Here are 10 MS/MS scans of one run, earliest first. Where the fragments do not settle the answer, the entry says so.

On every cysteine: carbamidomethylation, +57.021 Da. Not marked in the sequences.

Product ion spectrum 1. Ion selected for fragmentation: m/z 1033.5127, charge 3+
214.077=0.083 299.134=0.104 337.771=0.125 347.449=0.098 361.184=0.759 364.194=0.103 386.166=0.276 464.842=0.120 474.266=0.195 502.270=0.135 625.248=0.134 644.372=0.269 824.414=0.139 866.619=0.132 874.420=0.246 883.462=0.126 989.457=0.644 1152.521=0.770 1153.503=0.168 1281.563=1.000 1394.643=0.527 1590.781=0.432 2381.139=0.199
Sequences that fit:
  EQLGM[Oxidation]LTAFISPNSPVIEYDDDGLIGER at M+3 0.65
  EQLGM[Oxidation]LATFISPNSPVIEYDDDGLIGER at M+3 0.20
More than one sequence is compatible with the scan.
Peak annotations (top candidate): y3 at 361.184; y4 at 474.266; y6 at 644.372; y8 at 874.420; y9 at 989.457; y10 at 1152.521; y11 at 1281.563; y12 at 1394.643; y14 at 1590.781; internal SPN at 299.134; internal SPNS at 386.166

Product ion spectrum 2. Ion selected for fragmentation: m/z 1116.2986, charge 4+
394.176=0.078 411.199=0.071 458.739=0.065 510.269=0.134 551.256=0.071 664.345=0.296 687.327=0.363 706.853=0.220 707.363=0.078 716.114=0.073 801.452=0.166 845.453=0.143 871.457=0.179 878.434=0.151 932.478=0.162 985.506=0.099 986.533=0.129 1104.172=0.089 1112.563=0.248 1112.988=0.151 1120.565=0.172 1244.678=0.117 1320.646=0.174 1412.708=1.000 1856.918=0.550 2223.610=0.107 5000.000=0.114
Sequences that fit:
  EILFANLETADNYYSSLQSEHINSPLVPEAMLALGQAHM[Oxidation]K at M+1 0.45
  EILFANLETADN[Deamidated]YYSSLQSEHINSPLVPEAMLALGQAHM[Oxidation]K 0.05
A deamidated peptide is hard to tell from a heavier isotope of the unmodified one.
Peak annotations (top candidate): y6 at 687.327; y8 at 871.457; y13 at 1412.708; y13(2+) at 706.853; b7 at 801.452

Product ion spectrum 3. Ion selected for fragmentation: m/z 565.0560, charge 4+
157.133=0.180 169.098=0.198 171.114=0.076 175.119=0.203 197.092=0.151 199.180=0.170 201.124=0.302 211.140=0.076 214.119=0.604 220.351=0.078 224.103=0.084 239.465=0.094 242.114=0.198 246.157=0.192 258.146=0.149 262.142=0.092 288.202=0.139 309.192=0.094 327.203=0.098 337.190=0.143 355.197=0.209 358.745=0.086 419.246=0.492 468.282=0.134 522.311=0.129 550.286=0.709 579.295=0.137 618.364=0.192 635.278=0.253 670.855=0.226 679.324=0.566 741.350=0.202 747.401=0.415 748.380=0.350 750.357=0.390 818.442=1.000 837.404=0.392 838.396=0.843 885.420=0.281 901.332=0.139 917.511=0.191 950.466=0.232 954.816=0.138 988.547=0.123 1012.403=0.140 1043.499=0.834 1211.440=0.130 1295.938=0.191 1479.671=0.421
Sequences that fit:
  KLNYVEAVALISAHIMEEAR 0.99
Calculated mass: 2256.1936 Da
Residues the ladder does not order: K1-V5, S12-A13, H14-I15, M16-E18
Peak annotations: y1 at 175.119; y2 at 246.157; y5 at 635.278; y7 at 885.420; y9 at 1043.499; y12(2+) at 670.855; b5 at 618.364; b6 at 747.401; b7 at 818.442; b8 at 917.511; b9 at 988.547

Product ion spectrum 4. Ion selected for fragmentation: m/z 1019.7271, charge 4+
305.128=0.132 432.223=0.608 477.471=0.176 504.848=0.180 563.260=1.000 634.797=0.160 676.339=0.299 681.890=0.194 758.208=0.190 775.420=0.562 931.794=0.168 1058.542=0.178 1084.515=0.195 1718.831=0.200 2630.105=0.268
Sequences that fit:
  TIHSHMVLDSYYSATVGSFVGADFNEDENIVIMGNNK at M+1 0.45
  TIHSHM[Oxidation]VLDSYYSATVGAFVGADFNEDENIVIMGNNK at M+1 0.15
More than one sequence is compatible with the scan.
Peak annotations (top candidate): y4 at 432.223; y5 at 563.260; y6 at 676.339; y7 at 775.420

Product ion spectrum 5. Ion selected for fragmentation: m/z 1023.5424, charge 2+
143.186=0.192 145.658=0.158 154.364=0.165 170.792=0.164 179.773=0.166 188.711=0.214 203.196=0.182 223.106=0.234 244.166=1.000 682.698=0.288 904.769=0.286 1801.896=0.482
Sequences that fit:
  EGYLAVAMSGEIVLRPDPK at M+1 0.60
Peak annotations: y2 at 244.166; b17 at 1801.896

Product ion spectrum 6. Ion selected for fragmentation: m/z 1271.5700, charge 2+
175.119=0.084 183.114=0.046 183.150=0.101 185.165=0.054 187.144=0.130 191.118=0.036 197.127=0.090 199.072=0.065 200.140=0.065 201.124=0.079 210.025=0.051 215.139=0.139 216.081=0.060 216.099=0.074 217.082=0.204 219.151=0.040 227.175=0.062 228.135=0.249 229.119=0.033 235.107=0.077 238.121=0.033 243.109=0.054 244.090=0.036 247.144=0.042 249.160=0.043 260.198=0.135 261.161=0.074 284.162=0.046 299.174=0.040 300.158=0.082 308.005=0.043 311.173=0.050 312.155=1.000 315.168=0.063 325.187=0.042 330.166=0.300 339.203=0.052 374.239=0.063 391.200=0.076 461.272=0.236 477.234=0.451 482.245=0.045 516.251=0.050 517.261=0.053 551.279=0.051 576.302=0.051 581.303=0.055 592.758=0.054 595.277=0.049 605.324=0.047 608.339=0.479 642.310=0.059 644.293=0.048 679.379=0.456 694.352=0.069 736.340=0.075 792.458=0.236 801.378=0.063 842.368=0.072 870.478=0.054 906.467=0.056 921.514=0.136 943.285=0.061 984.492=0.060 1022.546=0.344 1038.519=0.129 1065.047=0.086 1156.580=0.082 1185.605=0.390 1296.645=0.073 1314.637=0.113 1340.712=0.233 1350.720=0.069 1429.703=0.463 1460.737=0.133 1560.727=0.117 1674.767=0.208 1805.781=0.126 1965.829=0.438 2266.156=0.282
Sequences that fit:
  DTLFVCMNMDEYTELAFSNLK at M+1 0.99
Calculated mass: 2540.1273 Da
Residues the ladder does not order: D1-T2, L20-K21
Peak annotations: y2 at 260.198; y3 at 374.239; y4 at 461.272; y5 at 608.339; y6 at 679.379; y7 at 792.458; y8 at 921.514; y9 at 1022.546; y10 at 1185.605; y11 at 1314.637; y12 at 1429.703; y13 at 1560.727; y14 at 1674.767; y15 at 1805.781; y16 at 1965.829; b2 at 217.082; b3 at 330.166; b4 at 477.234; b5 at 576.302; b6 at 736.340; y11-H2O at 1296.645; b2-H2O at 199.072; b3-H2O at 312.155; internal TL-CO at 187.144; internal TL-H2O at 197.127; internal NL-CO at 200.140; internal TL at 215.139; internal FV-CO at 219.151; internal NL at 228.135; internal FS at 235.107; internal FV at 247.144; internal LF at 261.161; internal SNL at 315.168

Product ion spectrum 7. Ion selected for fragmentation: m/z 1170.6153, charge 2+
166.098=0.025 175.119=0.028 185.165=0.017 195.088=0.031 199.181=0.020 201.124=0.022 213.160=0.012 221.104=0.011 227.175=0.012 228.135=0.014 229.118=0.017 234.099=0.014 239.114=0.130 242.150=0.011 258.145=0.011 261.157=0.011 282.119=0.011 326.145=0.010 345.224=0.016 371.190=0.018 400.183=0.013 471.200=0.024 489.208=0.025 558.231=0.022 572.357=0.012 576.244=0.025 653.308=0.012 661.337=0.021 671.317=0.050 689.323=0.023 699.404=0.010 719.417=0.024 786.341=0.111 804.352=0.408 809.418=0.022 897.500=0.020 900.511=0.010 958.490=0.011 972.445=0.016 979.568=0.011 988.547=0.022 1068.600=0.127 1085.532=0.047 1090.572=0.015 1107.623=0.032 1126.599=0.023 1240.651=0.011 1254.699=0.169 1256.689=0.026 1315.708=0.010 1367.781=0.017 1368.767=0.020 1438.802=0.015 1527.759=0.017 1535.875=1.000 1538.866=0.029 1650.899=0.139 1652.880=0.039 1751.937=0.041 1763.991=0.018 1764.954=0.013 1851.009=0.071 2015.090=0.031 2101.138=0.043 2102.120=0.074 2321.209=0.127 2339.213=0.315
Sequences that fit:
  HTSYSLDPAIFQFLFNLGIR at M+1 0.99
Calculated mass: 2338.2110 Da
Residues the ladder does not order: H1-T2, F13-L14, N16-L17, G18-I19
Peak annotations: y1 at 175.119; y3 at 345.224; y5 at 572.357; y6 at 719.417; y8 at 979.568; y9 at 1107.623; y10 at 1254.699; y11 at 1367.781; y12 at 1438.802; y13 at 1535.875; y14 at 1650.899; y15 at 1763.991; y16 at 1851.009; y18 at 2101.138; b2 at 239.114; b3 at 326.145; b4 at 489.208; b5 at 576.244; b6 at 689.323; b7 at 804.352; b9 at 972.445; b10 at 1085.532; b2-H2O at 221.104; b4-H2O at 471.200; b5-H2O at 558.231; b6-H2O at 671.317; b7-H2O at 786.341; prec at 2339.213; internal SL at 201.124; internal NL at 228.135; internal LD at 229.118

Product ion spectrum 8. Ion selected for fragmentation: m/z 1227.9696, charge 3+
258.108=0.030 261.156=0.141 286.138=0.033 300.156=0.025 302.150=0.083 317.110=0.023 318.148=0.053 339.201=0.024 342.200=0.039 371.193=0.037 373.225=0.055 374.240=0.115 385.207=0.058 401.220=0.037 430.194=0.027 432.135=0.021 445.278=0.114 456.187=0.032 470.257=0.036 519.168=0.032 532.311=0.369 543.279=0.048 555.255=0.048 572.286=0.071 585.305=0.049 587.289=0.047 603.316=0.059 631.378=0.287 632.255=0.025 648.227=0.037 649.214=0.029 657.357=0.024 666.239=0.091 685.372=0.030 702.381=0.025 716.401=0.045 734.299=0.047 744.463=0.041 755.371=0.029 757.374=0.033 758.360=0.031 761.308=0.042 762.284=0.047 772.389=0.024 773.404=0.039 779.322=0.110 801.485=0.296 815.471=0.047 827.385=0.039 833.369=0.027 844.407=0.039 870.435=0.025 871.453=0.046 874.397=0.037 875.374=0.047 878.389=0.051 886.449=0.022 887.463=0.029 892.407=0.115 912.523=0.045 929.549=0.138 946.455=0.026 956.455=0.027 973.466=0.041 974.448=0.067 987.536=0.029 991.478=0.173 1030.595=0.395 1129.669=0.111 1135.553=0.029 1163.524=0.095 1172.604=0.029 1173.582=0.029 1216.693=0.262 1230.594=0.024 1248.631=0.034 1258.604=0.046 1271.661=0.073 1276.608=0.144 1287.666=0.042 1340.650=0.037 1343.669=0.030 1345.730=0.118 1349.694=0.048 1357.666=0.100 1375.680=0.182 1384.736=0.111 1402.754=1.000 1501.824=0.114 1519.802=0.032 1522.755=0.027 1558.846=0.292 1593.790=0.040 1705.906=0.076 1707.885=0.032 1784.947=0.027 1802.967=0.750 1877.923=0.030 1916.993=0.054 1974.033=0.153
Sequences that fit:
  FSDSNDILVGDLVFAIGNPFGVGESVTQGIVSALNK at M+2 0.99
Calculated mass: 3678.8781 Da
Residues the ladder does not order: F1-D6, G10-D11, N35-K36
Peak annotations: y2 at 261.156; y3 at 374.240; y4 at 445.278; y5 at 532.311; y6 at 631.378; y7 at 744.463; y8 at 801.485; y9 at 929.549; y10 at 1030.595; y11 at 1129.669; y12 at 1216.693; y13 at 1345.730; y14 at 1402.754; y15 at 1501.824; y16 at 1558.846; y17 at 1705.906; y18 at 1802.967; y19 at 1916.993; y20 at 1974.033; b6 at 666.239; b7 at 779.322; b8 at 892.407; b9 at 991.478; b11 at 1163.524; b12 at 1276.608; b13 at 1375.680; b14 at 1522.755; b15 at 1593.790; b18 at 1877.923; y9-NH3 at 912.523; y14-H2O at 1384.736; y18-H2O at 1784.947; b6-H2O at 648.227; b6-NH3 at 649.214; b7-H2O at 761.308; b8-H2O at 874.397; b8-NH3 at 875.374; b9-H2O at 973.466; b9-NH3 at 974.448; b12-H2O at 1258.604; b13-H2O at 1357.666; internal GDL at 286.138; internal PFG at 302.150; internal DSN at 317.110; internal LVGD at 385.207; internal PFGV at 401.220; internal SNDI at 430.194; internal DSND at 432.135

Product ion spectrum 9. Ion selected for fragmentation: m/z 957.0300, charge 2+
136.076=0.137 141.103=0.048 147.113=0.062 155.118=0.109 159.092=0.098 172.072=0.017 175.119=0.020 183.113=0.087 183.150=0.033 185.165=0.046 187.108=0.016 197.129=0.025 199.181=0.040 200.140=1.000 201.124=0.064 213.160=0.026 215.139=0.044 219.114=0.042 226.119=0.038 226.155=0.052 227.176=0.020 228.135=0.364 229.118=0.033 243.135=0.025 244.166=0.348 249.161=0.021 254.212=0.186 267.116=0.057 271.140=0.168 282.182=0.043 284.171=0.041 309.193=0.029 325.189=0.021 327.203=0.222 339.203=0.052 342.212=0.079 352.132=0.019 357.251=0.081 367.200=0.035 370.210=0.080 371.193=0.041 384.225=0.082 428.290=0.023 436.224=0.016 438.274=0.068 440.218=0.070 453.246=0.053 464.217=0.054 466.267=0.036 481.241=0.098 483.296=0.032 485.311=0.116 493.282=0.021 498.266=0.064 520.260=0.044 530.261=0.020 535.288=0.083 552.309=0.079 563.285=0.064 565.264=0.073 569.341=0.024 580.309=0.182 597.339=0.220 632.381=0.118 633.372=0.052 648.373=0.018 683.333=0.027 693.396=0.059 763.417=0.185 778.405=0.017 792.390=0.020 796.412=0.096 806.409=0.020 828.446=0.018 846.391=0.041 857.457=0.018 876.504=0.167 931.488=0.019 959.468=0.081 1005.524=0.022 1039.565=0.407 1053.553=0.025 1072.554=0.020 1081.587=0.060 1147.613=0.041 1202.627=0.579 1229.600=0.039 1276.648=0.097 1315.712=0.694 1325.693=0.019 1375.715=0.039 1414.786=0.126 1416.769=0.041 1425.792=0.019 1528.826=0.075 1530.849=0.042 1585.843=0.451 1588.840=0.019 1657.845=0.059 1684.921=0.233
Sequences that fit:
  NIVGNVLYYLMFGALPK at M+1 0.99
Calculated mass: 1911.0328 Da
Residues the ladder does not order: N1-I2
Peak annotations: y1 at 147.113; y2 at 244.166; y3 at 357.251; y4 at 428.290; y5 at 485.311; y6 at 632.381; y7 at 763.417; y8 at 876.504; y9 at 1039.565; y10 at 1202.627; y11 at 1315.712; y12 at 1414.786; y13 at 1528.826; y14 at 1585.843; y15 at 1684.921; b2 at 228.135; b3 at 327.203; b4 at 384.225; b5 at 498.266; b6 at 597.339; y2-H2O at 226.155; b3-H2O at 309.193; b4-NH3 at 367.200; b5-NH3 at 481.241; b6-NH3 at 580.309; b7-NH3 at 693.396; a2 at 200.140; a6 at 569.341; internal GN at 172.072; internal IV-CO at 185.165; internal IV at 213.160; internal VGN at 271.140; internal ALP at 282.182; internal GALP at 339.203; internal VGNV at 370.210; internal LYY at 440.218; Y immonium at 136.076

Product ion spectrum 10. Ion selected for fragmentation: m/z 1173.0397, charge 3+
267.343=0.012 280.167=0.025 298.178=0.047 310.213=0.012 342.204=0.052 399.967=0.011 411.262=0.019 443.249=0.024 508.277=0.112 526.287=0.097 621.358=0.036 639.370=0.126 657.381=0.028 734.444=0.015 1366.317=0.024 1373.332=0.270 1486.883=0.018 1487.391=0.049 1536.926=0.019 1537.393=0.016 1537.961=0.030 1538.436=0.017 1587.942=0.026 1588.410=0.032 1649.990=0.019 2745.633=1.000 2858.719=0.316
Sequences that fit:
  DILTTLLPLVVLFLIFYFLIVRPQRQQQK at M+2 0.60
Peak annotations: y22 at 2745.633; y22(2+) at 1373.332; y23 at 2858.719; y25(2+) at 1536.926; b3 at 342.204; b4 at 443.249; b6 at 657.381; b5-H2O at 526.287; b6-H2O at 639.370; internal PLV at 310.213

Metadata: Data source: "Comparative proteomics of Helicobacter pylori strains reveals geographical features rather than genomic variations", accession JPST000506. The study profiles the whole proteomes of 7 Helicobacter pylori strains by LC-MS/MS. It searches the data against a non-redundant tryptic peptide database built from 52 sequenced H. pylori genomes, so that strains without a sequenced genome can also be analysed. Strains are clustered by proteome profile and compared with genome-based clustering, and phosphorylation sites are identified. Recorded for this sample: organism: Helicobacter pylori. Proteins were proteolysed with trypsin.